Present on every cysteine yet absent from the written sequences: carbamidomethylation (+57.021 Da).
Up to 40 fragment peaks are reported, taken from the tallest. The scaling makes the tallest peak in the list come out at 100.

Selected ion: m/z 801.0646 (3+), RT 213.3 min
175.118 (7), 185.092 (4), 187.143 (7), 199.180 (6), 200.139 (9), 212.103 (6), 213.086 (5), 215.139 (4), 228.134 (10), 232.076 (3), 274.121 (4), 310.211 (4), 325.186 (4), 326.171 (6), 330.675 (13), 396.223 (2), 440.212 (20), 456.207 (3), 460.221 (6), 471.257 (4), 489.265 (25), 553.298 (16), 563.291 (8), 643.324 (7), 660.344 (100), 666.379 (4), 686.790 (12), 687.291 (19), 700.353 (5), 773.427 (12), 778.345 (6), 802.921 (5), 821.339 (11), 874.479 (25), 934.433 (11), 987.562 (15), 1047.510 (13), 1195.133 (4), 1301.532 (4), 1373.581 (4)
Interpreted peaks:
* 175.118 = y1
* 563.291 = y4
* 660.344 = y5
* 330.675 = y5++
* 773.427 = y6
* 874.479 = y7
* 987.562 = y8
* 1301.532 = b12
* 643.324 = y5-NH3
* 185.092 = b3-H2O++
* 456.207 = b4-H2O
* 187.143 = int(LT-CO)
* 213.086 = int(PD)
* 215.139 = int(LT)
* 232.076 = int(AC)
* 274.121 = int(CI)
* 471.257 = int(LPPY)
Call: EKESPDGNNVACILTLPPYQR
How sure: 0.90
Bonds covered: 7 of 20
Order not fixed by the main ion series: E1-C12, P18-Q20

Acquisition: Derived from Homo sapiens. Sample conditions: strain: K562; treatment: none (nuclear proteome); extract: nuclear extract, FASP digest; method: label-free, SAX fractionation; fraction: SAX pH 11. enzyme=trypsin. How were the ions fragmented? By HCD.